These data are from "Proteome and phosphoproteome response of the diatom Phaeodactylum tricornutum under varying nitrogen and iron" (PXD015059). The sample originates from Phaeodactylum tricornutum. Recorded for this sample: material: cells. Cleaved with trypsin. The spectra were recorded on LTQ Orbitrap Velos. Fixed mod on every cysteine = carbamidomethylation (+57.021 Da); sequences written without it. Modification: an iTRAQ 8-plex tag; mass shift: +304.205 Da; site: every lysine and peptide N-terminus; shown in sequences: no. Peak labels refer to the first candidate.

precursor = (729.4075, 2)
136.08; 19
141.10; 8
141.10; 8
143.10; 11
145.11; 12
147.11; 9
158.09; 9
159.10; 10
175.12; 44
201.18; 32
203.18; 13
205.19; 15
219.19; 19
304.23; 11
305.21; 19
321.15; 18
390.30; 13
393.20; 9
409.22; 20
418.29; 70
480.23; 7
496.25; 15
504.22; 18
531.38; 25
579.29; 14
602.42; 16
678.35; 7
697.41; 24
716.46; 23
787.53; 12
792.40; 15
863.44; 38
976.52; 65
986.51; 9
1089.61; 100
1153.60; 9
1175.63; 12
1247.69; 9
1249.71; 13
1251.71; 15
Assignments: y1 = 175.12; y3 = 409.22; y4 = 496.25; b1 = 418.29; b2 = 531.38; b3 = 602.42; b4 = 716.46; y1-NH3 = 158.09; y2-NH3 = 321.15; y5-CH4SO = 579.29; y6-CH4SO = 678.35; y7-CH4SO = 792.40; y8-CH4SO = 863.44; y9-CH4SO = 976.52; a1 = 390.30; p-CH4SO²⁺ = 697.41; immonium Y = 136.08; whole tag = 305.21
Ranking:
1. LLANVM(ox)SAYR (prob. 99%)
Chemical formula: C57[13C]7H108N17[15N]O18S
Calculated mass: 1456.8015 Da
Precursor error: -0.7 ppm
Explained intensity: 56%
Protein: proteasome endopeptidase complex (PTTT1_LOCUS38159, A0A8J9X507)
Protein positions: 109-118
Protein's organism: Phaeodactylum tricornutum
Precursor neutral mass: 1456.800 Da